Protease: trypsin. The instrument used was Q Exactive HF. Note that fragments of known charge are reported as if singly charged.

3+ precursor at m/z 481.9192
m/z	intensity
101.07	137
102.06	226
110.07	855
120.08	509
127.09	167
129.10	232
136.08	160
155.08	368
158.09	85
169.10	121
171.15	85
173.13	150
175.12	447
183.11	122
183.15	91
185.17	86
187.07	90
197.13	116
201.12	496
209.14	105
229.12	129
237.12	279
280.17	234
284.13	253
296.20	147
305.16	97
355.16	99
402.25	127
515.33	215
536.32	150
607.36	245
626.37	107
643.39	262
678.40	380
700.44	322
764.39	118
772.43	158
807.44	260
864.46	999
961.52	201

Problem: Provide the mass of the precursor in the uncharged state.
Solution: The expression (m/z − 1.00728) × 3 evaluates to 1442.736 Da.

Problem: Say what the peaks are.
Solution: 175.12 is y1 +R; 402.25 is y3 +QV; 515.33 is y4 +L; 643.39 is y5 +Q; 772.43 is y6 +E; 229.12 is b2 +DL; 158.09 is y1-17; 626.37 is y5-17; 201.12 is a2; 101.07 is imm. Q; 102.06 is imm. E

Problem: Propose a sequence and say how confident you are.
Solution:
1) DLTENVEQLQVR: secure, 99%

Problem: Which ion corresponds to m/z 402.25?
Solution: m/z 402.25 represents y3, namely the last 3 residues (QVR), charge 1+.